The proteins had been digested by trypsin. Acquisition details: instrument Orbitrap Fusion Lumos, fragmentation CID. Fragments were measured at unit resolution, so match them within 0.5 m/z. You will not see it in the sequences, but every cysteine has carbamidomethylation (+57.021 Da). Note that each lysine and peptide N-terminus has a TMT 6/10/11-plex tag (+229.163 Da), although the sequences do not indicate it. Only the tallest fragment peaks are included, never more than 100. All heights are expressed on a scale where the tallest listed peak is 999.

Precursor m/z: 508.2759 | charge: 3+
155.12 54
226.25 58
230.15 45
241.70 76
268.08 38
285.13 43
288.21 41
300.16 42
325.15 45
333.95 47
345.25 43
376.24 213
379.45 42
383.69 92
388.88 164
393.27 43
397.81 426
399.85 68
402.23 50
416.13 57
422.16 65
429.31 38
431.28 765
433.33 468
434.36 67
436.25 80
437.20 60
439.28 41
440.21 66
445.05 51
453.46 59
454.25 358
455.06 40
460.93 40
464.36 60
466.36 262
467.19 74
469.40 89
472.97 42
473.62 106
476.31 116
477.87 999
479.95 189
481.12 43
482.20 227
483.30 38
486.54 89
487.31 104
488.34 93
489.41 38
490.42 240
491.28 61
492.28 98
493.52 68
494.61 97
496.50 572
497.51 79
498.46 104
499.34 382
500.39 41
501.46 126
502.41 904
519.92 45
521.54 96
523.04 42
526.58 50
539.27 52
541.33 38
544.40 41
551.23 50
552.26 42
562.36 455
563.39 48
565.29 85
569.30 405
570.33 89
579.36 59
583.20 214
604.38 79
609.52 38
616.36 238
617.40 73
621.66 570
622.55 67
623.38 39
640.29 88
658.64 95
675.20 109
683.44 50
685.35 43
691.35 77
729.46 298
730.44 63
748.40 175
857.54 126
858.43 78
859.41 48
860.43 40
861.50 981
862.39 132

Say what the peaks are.
ion	m/z
y8++	477.87
p-H2O+++	502.41
b5++	397.81
b3	569.30
a2 or b6++	454.25
y6	729.46
y5	616.36
b2	482.20
b5-H2O++	388.88
y7	857.54
y4	501.46
b10++	675.20
y9++	521.54
b3 iso1	570.33
y7 iso1	858.43
y5 iso1	617.40
y6 iso1	730.44
y3	402.23
b1	345.25
y2	288.21
a3	541.33
y7++	429.31

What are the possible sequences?
DHSPQLDVNLR (almost certain)

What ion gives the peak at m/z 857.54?
m/z 857.54 represents y7, namely the last 7 residues (QLDVNLR), charge 1+.

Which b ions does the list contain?
b1, b2, b3, b5 and b10.